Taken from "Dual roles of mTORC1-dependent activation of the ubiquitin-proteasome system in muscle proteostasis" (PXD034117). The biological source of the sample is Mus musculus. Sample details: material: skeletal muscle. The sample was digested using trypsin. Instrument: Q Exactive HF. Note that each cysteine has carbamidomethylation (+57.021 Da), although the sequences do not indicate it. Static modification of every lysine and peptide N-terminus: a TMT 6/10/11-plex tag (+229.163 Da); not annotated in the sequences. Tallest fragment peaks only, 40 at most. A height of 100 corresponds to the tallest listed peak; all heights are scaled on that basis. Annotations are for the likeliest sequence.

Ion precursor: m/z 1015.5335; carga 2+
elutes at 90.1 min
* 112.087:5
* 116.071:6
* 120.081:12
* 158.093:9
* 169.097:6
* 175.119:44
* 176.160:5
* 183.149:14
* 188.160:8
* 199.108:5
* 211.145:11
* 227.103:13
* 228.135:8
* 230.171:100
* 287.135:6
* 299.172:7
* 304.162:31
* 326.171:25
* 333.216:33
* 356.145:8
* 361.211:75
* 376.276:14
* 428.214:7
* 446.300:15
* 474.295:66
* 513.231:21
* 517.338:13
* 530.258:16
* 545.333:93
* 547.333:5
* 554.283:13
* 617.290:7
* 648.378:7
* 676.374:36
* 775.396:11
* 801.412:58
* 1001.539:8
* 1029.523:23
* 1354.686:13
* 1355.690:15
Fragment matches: 175.119 y1 +R; 304.162 y2 +E; 530.258 y4 +PE; 617.290 y5 +S; 801.412 y7 +AL; 1029.523 y9 +LD; 1354.686 y12 +PLD; 361.211 b1 +M; 474.295 b2 +L; 545.333 b3 +A; 676.374 b4 +M; 1001.539 b7 +PLD; 158.093 y1-NH3; 287.135 y2-NH3; 513.231 y4-NH3; 333.216 a1; 446.300 a2; 517.338 a3; 648.378 a4; 183.149 int PL-CO; 199.108 int PE-CO; 211.145 int PL; 227.103 int PE; 326.171 int PLD; 356.145 int PEE; 554.283 int PLDLD; 112.087 immonium R-NH3; 230.171 cleaved tag; 1355.690 y12 13C
Candidate sequences:
1. MLAMPLDLDALSPEER, probability 0.99
Modifications: only the fixed ones
Elemental formula: C85[13C]4H149N20[15N]O28S2
Mass error: +4.8 ppm
Cleavages seen: 10 of 15
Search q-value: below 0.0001
Source protein: Large ribosomal subunit protein mL55 (Mrpl55, Q9CZ83)
Organism: Mus musculus
Measured neutral mass: 2029.052 Da